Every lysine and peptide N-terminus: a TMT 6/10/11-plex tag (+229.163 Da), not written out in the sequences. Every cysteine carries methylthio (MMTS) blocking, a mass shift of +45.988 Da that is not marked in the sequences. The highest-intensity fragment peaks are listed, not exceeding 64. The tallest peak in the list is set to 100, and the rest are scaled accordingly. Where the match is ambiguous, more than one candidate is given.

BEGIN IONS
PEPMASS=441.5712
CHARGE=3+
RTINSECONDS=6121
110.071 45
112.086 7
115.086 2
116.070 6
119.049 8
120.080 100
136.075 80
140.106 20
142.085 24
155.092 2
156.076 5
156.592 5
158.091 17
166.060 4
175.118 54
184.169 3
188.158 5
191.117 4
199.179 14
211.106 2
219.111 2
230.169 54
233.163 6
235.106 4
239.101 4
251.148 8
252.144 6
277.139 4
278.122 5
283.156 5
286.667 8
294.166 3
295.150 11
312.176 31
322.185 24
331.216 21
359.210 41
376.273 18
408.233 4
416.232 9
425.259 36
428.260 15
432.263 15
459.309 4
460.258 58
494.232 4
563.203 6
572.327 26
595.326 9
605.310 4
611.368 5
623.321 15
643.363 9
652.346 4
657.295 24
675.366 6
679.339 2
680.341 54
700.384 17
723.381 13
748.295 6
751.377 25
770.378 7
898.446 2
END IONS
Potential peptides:
#1 ETYGAFLHR [almost certain]
Mods: only the fixed ones
Formula: C58[13C]4H92N15[15N]O16
Share of listed intensity explained: 77%
Bond coverage: 8 of 8
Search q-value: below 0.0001
Precursor neutral mass: 1321.692 Da
What each peak is: 175.118 (y_1), 312.176 (y_2), 156.592 (y_2(2+)), 425.259 (y_3), 572.327 (y_4), 286.667 (y_4(2+)), 643.363 (y_5), 322.185 (y_5(2+)), 700.384 (y_6), 359.210 (b_1), 460.258 (b_2), 623.321 (b_3), 680.341 (b_4), 751.377 (b_5), 898.446 (b_6), 158.091 (y_1-NH3), 294.166 (y_2-H2O), 295.150 (y_2-NH3), 408.233 (y_3-NH3), 605.310 (b_3-H2O), 331.216 (a_1), 432.263 (a_2), 595.326 (a_3), 652.346 (a_4), 723.381 (a_5), 191.117 (int AF-CO), 219.111 (int AF), 251.148 (int LH), 110.071 (H immonium), 112.086 (R-NH3 immonium), 120.080 (F immonium), 136.075 (Y immonium), 230.169 (intact tag)

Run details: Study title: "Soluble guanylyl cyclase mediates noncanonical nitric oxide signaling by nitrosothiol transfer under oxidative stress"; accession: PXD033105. Species listed for the study: Mus musculus and Rattus norvegicus. Proteins digested with trypsin, TMT 10-plex labelled, pooled, high-pH RP fractionated; biotinylated (formerly S-nitrosated) peptides enriched by avidin affinity; nano-LC C18 on Orbitrap, data-dependent CID MS/MS. Proteolytic enzyme: trypsin. The data come from Q Exactive HF.